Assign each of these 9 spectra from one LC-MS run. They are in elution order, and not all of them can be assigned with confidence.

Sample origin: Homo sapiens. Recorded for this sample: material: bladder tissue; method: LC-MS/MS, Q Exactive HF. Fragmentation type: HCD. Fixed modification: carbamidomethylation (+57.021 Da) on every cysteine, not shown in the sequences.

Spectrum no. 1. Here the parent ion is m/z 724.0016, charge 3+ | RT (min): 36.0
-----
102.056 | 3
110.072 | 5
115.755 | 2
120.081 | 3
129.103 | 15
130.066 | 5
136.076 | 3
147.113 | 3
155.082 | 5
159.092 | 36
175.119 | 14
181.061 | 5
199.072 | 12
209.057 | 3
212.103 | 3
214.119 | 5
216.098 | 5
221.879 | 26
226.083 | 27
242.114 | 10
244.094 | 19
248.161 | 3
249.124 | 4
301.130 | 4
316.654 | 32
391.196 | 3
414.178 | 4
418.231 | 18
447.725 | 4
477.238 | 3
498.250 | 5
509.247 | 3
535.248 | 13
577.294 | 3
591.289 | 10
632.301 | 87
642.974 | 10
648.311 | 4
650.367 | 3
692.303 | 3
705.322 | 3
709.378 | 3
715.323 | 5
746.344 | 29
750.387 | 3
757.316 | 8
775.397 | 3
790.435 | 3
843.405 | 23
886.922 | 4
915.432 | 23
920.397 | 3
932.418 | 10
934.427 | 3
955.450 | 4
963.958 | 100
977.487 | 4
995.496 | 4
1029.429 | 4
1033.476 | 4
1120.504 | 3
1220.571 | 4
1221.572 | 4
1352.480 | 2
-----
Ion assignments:
* 175.119 = y1 +R
* 391.196 = y3 +SE
* 535.248 = y5 +GS
* 632.301 = y6 +P
* 316.654 = y6++
* 746.344 = y7 +N
* 932.418 = y8 +W
* 1033.476 = y9 +T
* 843.405 = y16++
* 886.922 = y17++ +S
* 915.432 = y18++ +G
* 963.958 = y19++ +P
* 642.974 = y19+++
* 244.094 = b2 +QN(deam)
* 955.450 = y19-NH3++
* 226.083 = b2-H2O
* 1120.504 = b12-NH3
* 1220.571 = b13-H2O
* 216.098 = a2
* 155.082 = internal PG
* 212.103 = internal NP
* 242.114 = internal PGS
* 301.130 = internal WN
* 102.056 = imm. E
* 159.092 = imm. W
* 1221.572 = b13-H2O isotope
Likeliest peptide: QN(deam)PGSPRPGSTGTWNPGSSER (0.75); Q(deam)NPGSPRPGSTGTWNPGSSER (0.20)
The peaks do not settle the modification site.
Protein: Fibrinogen alpha chain (FGA, P02671); Location: 347-367

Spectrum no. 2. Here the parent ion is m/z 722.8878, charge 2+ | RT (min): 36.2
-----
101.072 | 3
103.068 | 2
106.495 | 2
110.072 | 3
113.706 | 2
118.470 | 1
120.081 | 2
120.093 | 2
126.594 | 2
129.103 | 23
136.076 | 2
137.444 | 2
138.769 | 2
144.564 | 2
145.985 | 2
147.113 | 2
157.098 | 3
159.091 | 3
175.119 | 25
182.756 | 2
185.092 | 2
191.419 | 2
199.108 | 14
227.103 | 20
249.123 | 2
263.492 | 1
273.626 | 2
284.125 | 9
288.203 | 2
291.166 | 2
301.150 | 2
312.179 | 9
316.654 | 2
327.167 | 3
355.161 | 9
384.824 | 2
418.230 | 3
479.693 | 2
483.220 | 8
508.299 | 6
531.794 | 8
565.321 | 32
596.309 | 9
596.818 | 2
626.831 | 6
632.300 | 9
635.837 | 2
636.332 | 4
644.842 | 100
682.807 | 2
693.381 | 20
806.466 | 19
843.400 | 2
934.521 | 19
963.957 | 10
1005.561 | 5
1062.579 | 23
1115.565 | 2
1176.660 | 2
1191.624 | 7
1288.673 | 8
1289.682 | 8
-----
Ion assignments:
* 175.119 = y1 +R
* 312.179 = y2 +H
* 508.299 = y4 +PV
* 565.321 = y5 +G
* 693.381 = y6 +Q
* 806.466 = y7 +L
* 934.521 = y8 +Q
* 1005.561 = y9 +A
* 1062.579 = y10 +G
* 531.794 = y10++
* 1191.624 = y11 +E
* 1288.673 = y12 +P
* 644.842 = y12++
* 157.098 = b2 +GV
* 635.837 = b13++
* 636.332 = y12-NH3++
* 626.831 = b13-H2O++
* 129.103 = a2
* 199.108 = internal PE-CO
* 227.103 = internal PE
* 284.125 = internal PEG
* 355.161 = internal PEGA
* 483.220 = internal PEGAQ
* 596.309 = internal PEGAQL
* 101.072 = imm. Q
* 110.072 = imm. H
* 1289.682 = y12 isotope
Likeliest peptide: GVPEGAQLQGPVHR (0.99)
Mods: none; Molecular formula: C62H101N21O19; Explained intensity: 83%; Protein: Y-box-binding protein 3 (YBX3, P16989); Location: 270-283

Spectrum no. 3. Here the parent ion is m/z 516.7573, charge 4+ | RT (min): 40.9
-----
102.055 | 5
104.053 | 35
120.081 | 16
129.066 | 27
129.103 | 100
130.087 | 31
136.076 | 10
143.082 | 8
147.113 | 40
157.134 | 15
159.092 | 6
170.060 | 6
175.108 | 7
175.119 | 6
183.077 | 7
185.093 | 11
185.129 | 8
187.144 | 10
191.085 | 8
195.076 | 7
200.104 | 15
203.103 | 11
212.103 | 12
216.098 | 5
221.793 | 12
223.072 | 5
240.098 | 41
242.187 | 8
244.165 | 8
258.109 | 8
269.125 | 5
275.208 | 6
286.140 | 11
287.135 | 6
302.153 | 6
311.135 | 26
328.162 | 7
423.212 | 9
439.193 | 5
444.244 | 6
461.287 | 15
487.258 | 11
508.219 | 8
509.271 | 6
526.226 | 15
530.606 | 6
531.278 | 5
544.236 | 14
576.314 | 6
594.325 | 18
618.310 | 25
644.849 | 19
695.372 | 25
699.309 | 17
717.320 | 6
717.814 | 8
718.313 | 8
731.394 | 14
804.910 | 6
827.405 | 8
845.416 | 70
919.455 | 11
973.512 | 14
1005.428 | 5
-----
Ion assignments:
* 147.113 = y1 +K
* 275.208 = y2 +K
* 461.287 = y3 +W
* 576.314 = y4 +D
* 845.416 = y7 +PGD
* 423.212 = y7++
* 973.512 = y8 +K
* 487.258 = y8++
* 594.325 = y10++ +TI
* 644.849 = y11++ +T
* 695.372 = y12++ +T
* 258.109 = b2 +Q(deam)Q
* 544.236 = b5 +AQS
* 129.103 = y1-H2O
* 130.087 = y1-NH3
* 827.405 = y7-H2O
* 240.098 = b2-H2O
* 311.135 = b3-H2O
* 439.193 = b4-H2O
* 526.226 = b5-H2O
* 102.055 = a1
* 175.108 = internal TT-CO
* 185.093 = internal TT-H2O
* 200.104 = internal QA
* 203.103 = internal TT
* 216.098 = internal QS
* 242.187 = internal IK
* 269.125 = internal AQS-H2O
* 287.135 = internal AQS
* 328.162 = internal QAQ
* 699.309 = internal PGDDWK
* 104.053 = imm. M
* 159.092 = imm. W
Likeliest peptide: Q(deam)QAQSMTTTIKPGDDWKK (0.50); QQAQ(deam)SMTTTIKPGDDWKK (0.35); QQ(deam)AQSMTTTIKPGDDWKK (0.10)
The peaks do not settle the modification site.
Protein: Probable ATP-dependent RNA helicase DDX6 (DDX6, P26196); Location: 57-74

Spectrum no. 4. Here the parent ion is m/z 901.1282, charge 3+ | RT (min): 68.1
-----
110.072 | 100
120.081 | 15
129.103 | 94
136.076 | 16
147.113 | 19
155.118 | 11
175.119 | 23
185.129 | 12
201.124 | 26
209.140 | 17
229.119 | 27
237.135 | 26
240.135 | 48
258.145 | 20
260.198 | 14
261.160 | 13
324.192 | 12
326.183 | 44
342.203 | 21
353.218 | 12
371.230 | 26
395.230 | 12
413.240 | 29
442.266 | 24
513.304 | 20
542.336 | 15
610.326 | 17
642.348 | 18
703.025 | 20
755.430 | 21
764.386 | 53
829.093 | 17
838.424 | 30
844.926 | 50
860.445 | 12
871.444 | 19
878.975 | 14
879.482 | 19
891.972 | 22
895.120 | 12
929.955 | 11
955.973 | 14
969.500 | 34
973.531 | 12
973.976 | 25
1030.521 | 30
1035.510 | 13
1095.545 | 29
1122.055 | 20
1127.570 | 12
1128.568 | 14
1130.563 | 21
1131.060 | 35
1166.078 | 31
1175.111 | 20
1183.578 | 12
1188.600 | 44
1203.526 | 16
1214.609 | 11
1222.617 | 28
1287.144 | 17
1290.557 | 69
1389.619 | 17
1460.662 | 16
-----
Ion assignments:
* 326.183 = y3 +HVA
* 764.386 = y7
* 1035.510 = y9 +RD
* 973.976 = y17++
* 1030.521 = y18++ +L
* 1130.563 = y20++ +AE
* 1166.078 = y21++ +A
* 1222.617 = y22++ +I
* 1287.144 = y23++ +E
* 258.145 = b2 +KE
* 371.230 = b3 +I
* 442.266 = b4 +A
* 513.304 = b5 +A
* 642.348 = b6 +E
* 755.430 = b7 +L
* 969.500 = b17++
* 1188.600 = b21++
* 1122.055 = y20-NH3++
* 240.135 = b2-H2O
* 353.218 = b3-H2O
* 895.120 = precursor-H2O+++
* 185.129 = internal IA
* 209.140 = internal HV-CO
* 237.135 = internal HV
* 110.072 = imm. H
* 120.081 = imm. F
* 1131.060 = y20++ isotope
Likeliest peptide: KEIAAELGEQNQELIRDPFGHHVA (0.90)
Mods: none; Molecular formula: C118H185N35O38; Explained intensity: 49%; Protein: Nucleolar protein 9 (NOP9, Q86U38); Location: 578-601

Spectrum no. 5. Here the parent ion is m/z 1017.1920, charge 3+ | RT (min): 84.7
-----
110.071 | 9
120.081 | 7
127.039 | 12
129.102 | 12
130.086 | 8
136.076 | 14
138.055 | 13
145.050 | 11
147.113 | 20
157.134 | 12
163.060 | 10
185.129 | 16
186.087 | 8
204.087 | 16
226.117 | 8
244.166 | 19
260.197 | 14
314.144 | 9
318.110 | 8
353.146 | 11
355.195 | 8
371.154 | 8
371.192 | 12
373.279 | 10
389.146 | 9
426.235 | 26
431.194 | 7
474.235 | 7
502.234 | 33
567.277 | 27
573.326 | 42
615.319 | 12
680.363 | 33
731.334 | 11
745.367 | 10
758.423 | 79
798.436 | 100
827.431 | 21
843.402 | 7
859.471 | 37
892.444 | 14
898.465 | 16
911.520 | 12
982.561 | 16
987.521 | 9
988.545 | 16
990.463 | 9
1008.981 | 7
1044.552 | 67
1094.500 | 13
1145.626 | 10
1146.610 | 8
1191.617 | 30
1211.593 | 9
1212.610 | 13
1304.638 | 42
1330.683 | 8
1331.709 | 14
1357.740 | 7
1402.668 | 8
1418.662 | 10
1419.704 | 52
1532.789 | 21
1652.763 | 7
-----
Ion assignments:
* 147.113 = y1 +K
* 260.197 = y2 +L
* 373.279 = y3 +L
* 758.423 = y6 +PCQ
* 859.471 = y7 +T
* 987.521 = y8 +Q
* 1044.552 = y9 +G
* 1191.617 = y10 +F
* 1419.704 = y12 +NN
* 1532.789 = y13 +I
* 129.102 = y1-H2O
* 130.086 = y1-NH3
* 1402.668 = y12-NH3
* 371.192 = internal ALEG
* 120.081 = imm. F
Likeliest peptide: LTDEKERKALEGM(ox)INNFGQTPCQLLK (0.90)
Mods: oxidation on M13; Molecular formula: C130H217N37O43S2; Explained intensity: 33%; Protein: Neurobeachin-like protein 1 (NBEAL1, Q6ZS30); Location: 2253-2278

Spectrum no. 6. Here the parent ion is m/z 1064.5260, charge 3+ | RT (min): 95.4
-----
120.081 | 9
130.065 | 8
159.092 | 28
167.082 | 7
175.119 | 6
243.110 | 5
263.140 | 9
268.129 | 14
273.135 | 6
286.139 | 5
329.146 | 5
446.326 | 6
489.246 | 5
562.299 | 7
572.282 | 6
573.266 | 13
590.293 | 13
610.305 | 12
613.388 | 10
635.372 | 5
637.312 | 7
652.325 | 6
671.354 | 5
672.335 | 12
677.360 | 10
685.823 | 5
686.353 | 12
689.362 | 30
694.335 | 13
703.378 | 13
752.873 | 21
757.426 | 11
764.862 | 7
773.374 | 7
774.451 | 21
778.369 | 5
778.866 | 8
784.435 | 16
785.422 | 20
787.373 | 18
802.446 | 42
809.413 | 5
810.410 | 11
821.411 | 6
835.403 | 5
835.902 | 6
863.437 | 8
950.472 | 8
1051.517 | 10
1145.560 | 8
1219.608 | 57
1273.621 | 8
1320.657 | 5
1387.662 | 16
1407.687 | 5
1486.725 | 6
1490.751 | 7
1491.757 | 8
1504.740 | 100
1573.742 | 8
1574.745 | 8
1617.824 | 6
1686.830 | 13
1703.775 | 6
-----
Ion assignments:
* 175.119 = y1 +R
* 677.360 = y7
* 863.437 = y8 +W
* 950.472 = y9 +S
* 1051.517 = y10 +T
* 1219.608 = y12 +PA
* 610.305 = y12++
* 1320.657 = y13 +T
* 1407.687 = y14 +S
* 1504.740 = y15 +P
* 752.873 = y15++
* 1617.824 = y16 +L
* 809.413 = y16++
* 810.410 = b9
* 1145.560 = b12 +STF
* 1273.621 = b13 +Q
* 637.312 = b13++
* 1387.662 = b14 +N
* 694.335 = b14++
* 1573.742 = b15 +W
* 787.373 = b15++
* 1686.830 = b16 +L
* 1486.725 = y15-H2O
* 685.823 = b14-NH3++
* 778.369 = b15-H2O++
* 778.866 = b15-NH3++
* 835.403 = b16-NH3++
* 243.110 = internal QN
* 268.129 = internal PST-H2O
* 286.139 = internal PST
* 120.081 = imm. F
* 159.092 = imm. W
* 835.902 = b16-NH3++ isotope
* 1574.745 = b15 isotope
Likeliest peptide: ATGATHTGLSTFQNWLPSTPATSWGGLTSSR selected as M+1 (0.90)
Mods: none; Molecular formula: C140H212N40O46; Explained intensity: 58%; Protein: Perilipin-4 (PLIN4, Q96Q06); Location: 1041-1071

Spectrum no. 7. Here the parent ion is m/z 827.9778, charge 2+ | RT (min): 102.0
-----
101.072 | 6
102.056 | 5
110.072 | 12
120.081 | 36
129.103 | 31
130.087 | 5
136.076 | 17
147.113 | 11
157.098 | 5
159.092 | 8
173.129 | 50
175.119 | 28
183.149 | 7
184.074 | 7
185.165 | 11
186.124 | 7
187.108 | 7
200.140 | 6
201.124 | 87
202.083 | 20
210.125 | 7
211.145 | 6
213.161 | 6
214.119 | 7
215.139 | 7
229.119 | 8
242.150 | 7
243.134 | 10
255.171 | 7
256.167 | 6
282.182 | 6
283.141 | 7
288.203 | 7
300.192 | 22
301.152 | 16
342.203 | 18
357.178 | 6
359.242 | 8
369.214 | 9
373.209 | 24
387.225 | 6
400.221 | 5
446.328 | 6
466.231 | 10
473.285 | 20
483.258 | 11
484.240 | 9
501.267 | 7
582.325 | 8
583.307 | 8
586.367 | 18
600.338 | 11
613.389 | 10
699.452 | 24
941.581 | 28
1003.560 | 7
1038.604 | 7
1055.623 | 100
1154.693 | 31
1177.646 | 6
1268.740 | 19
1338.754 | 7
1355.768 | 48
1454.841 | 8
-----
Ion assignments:
* 175.119 = y1 +R
* 288.203 = y2 +L
* 359.242 = y3 +A
* 473.285 = y4 +N
* 586.367 = y5 +L
* 699.452 = y6 +L
* 941.581 = y8 +IE
* 1055.623 = y9 +N
* 1154.693 = y10 +V
* 1268.740 = y11 +N
* 1355.768 = y12 +S
* 1454.841 = y13 +V
* 201.124 = b2 +SL
* 300.192 = b3 +V
* 387.225 = b4 +S
* 501.267 = b5 +N
* 600.338 = b6 +V
* 1038.604 = y9-NH3
* 282.182 = b3-H2O
* 369.214 = b4-H2O
* 483.258 = b5-H2O
* 484.240 = b5-NH3
* 582.325 = b6-H2O
* 583.307 = b6-NH3
* 173.129 = a2
* 184.074 = internal SN-H2O
* 185.165 = internal LV-CO
* 186.124 = internal NV-CO
* 187.108 = internal VS
* 202.083 = internal SN
* 213.161 = internal LV
* 214.119 = internal NV
* 215.139 = internal IE-CO
* 243.134 = internal IE
* 283.141 = internal VSN-H2O
* 301.152 = internal VSN
* 357.178 = internal NIE
* 400.221 = internal VSNV
* 102.056 = imm. E
Likeliest peptide: SLVSNVNIELLNALR (0.99)
Mods: none; Molecular formula: C72H127N21O23; Explained intensity: 72%; Protein: Transforming growth factor-beta-induced protein ig-h3 (TGFBI, Q15582); Location: 158-172

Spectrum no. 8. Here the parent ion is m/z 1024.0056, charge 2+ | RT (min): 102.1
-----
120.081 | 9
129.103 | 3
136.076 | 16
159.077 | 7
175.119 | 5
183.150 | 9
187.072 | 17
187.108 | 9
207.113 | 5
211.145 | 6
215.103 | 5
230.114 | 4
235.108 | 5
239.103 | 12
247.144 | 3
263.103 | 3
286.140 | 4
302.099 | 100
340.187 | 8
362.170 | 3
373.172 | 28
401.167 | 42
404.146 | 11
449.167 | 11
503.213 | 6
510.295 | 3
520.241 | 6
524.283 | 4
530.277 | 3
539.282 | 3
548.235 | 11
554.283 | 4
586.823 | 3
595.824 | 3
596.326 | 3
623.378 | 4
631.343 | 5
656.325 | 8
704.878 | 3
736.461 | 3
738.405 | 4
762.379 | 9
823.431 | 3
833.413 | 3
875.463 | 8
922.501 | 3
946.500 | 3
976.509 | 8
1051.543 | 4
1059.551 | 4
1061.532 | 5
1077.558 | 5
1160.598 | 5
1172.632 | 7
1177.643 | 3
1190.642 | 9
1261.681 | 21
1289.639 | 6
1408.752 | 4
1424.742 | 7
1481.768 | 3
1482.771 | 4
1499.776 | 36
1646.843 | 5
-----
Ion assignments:
* 239.103 = y2 +YG
* 762.379 = y7
* 833.413 = y8 +A
* 946.500 = y9 +L
* 1061.532 = y10 +D
* 1160.598 = y11 +V
* 1289.639 = y12 +E
* 1499.776 = y14 +PI
* 1646.843 = y15 +F
* 187.072 = b2 +DA
* 302.099 = b3 +D
* 401.167 = b4 +V
* 548.235 = b5 +F
* 1481.768 = y14-H2O
* 159.077 = a2
* 373.172 = a4
* 520.241 = a5
* 183.150 = internal PI-CO
* 187.108 = internal DV-CO
* 207.113 = internal AY-CO
* 211.145 = internal PI
* 215.103 = internal DV
* 235.108 = internal AY
* 247.144 = internal VF
* 286.140 = internal ADV
* 340.187 = internal PIE
* 362.170 = internal DVF
* 554.283 = internal PIEVD
* 120.081 = imm. F
* 136.076 = imm. Y
* 1482.771 = y14-H2O isotope
Likeliest peptide: DADVFPIEVDLAHTTLAYG (0.99)
Mods: none; Molecular formula: C93H139N21O31; Explained intensity: 68%; Protein: PRKCA-binding protein (PICK1, Q9NRD5); Location: 354-372

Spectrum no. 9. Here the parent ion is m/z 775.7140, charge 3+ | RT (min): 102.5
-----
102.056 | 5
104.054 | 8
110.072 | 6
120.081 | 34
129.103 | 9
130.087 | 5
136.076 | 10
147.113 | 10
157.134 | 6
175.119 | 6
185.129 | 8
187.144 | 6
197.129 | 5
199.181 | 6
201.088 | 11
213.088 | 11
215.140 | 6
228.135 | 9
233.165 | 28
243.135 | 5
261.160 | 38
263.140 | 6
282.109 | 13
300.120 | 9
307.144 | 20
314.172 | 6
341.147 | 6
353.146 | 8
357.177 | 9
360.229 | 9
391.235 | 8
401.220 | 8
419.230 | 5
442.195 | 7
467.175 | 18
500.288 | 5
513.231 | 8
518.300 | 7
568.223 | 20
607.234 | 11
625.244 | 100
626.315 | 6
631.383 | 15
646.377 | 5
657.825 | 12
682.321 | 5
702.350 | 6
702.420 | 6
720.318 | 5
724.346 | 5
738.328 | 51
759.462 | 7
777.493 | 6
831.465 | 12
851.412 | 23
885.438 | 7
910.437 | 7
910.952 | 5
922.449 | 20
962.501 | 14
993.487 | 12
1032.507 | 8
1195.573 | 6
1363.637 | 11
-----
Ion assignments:
* 147.113 = y1 +K
* 307.144 = y2 +C
* 467.175 = y3 +C
* 568.223 = y4 +T
* 625.244 = y5 +G
* 738.328 = y6 +L
* 851.412 = y7 +L
* 922.449 = y8 +A
* 993.487 = y9 +A
* 1363.637 = y13
* 682.321 = y13++
* 261.160 = b2 +FL
* 360.229 = b3 +V
* 518.300 = b5 +SA
* 631.383 = b6 +L
* 702.420 = b7 +A
* 831.465 = b8 +E
* 962.501 = b9 +M
* 129.103 = y1-H2O
* 130.087 = y1-NH3
* 607.234 = y5-H2O
* 720.318 = y6-H2O
* 500.288 = b5-H2O
* 233.165 = a2
* 157.134 = internal AL-CO
* 185.129 = internal AL
* 201.088 = internal AE
* 213.088 = internal PD
* 282.109 = internal PDS-H2O
* 300.120 = internal PDS
* 314.172 = internal LAE
* 442.195 = internal PDSAA
* 513.231 = internal PDSAAA
* 102.056 = imm. E
* 104.054 = imm. M
* 120.081 = imm. F
Likeliest peptide: FLVSALAEMPDSAAALLGTCCK (0.99)
Mods: only the fixed ones; Molecular formula: C100H165N25O32S3; Explained intensity: 76%; Protein: Gasdermin-E (GSDME, O60443); Location: 388-409